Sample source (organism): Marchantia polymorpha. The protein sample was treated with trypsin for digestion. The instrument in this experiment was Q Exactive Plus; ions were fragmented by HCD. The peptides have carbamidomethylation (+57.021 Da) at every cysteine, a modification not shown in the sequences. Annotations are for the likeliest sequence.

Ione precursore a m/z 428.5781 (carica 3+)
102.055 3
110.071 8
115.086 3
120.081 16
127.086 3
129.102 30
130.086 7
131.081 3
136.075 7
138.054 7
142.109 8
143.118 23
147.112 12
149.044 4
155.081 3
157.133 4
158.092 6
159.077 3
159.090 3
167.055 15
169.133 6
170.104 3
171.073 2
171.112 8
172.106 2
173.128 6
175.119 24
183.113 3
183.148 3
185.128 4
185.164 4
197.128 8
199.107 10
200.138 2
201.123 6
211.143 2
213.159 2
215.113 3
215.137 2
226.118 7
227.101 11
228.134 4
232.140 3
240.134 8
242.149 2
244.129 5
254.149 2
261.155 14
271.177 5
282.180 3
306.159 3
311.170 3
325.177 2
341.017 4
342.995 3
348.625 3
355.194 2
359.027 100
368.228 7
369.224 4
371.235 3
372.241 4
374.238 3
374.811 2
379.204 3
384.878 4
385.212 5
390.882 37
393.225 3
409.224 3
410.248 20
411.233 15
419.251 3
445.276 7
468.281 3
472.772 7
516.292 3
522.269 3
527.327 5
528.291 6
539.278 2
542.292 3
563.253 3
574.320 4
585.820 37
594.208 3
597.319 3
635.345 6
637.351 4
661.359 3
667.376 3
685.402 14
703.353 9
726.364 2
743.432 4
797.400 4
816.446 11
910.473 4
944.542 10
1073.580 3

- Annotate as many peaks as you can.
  [(147.112, "y1 +K"), (261.155, "y2 +N"), (131.081, "y2^2+"), (374.238, "y3 +L"), (445.276, "y4 +A"), (574.320, "y5 +E"), (703.353, "y6 +E"), (816.446, "y7 +L"), (944.542, "y8 +K"), (472.772, "y8^2+"), (1073.580, "y9 +E"), (585.820, "y10^2+ +P"), (390.882, "y10^3+"), (211.143, "b2 +LP"), (468.281, "b4 +EK"), (129.102, "y1-H2O"), (130.086, "y1-NH3"), (244.129, "y2-NH3"), (528.291, "y9-H2O^2+"), (282.180, "b5-H2O^2+"), (183.148, "a2"), (355.194, "int PEK"), (597.319, "int PEKLE"), (726.364, "int PEKLEE"), (102.055, "immonium E")]

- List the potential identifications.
  LPEKLEEALNK, confident